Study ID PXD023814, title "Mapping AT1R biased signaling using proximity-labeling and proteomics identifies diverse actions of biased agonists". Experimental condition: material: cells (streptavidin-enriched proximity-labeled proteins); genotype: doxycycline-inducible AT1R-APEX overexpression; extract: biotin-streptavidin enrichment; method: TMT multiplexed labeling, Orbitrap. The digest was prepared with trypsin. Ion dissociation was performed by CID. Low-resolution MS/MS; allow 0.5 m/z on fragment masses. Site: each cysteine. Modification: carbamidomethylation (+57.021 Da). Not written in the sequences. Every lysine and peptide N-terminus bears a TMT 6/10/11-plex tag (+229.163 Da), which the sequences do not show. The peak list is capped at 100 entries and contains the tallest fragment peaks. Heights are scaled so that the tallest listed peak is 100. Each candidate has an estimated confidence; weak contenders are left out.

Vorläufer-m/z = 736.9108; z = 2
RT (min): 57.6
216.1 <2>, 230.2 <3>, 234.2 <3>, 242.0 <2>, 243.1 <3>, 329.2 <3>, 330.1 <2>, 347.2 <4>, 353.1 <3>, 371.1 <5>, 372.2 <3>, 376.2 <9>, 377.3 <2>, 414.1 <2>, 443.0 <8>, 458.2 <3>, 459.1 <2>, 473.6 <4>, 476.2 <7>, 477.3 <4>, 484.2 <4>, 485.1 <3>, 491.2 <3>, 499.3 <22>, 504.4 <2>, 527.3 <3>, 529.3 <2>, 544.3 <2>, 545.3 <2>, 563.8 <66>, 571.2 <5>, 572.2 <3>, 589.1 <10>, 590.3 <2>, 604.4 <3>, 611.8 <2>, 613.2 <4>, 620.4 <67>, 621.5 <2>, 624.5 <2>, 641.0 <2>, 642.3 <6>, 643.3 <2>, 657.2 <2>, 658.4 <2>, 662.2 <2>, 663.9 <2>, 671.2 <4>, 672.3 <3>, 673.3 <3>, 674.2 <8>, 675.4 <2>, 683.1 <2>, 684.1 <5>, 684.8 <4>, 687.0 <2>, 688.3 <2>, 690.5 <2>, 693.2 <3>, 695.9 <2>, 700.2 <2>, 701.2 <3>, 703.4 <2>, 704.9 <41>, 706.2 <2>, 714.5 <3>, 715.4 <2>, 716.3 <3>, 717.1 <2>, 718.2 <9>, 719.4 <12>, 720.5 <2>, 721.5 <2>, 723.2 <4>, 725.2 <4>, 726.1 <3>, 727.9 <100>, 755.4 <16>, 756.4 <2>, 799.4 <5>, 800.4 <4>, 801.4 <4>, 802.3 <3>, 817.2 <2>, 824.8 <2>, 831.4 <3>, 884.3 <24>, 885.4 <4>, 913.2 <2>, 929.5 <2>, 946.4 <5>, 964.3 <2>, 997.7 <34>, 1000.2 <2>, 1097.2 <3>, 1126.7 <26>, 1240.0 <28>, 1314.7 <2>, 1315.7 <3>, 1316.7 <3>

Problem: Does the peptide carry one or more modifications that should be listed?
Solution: Modifications to report: none.

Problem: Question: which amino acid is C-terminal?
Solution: Serine, symbol S.

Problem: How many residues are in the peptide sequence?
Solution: Length: 11 residues.

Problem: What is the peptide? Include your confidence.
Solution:
1) NVQALEIELQS 0.99

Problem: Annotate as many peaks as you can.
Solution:
- y2, 234.2
- y3, 347.2
- b2, 443.0
- y4-H2O, 458.2
- y4, 476.2
- y5, 589.1
- y5 13C, 590.3
- b4, 642.3
- b4 13C, 643.3
- y6-H2O, 700.2
- y6, 718.2
- precursor-H2O^2+, 727.9
- b5, 755.4
- b5 13C, 756.4
- y7, 831.4
- b6 or y8-H2O, 884.3
- b7, 997.7
- b8, 1126.7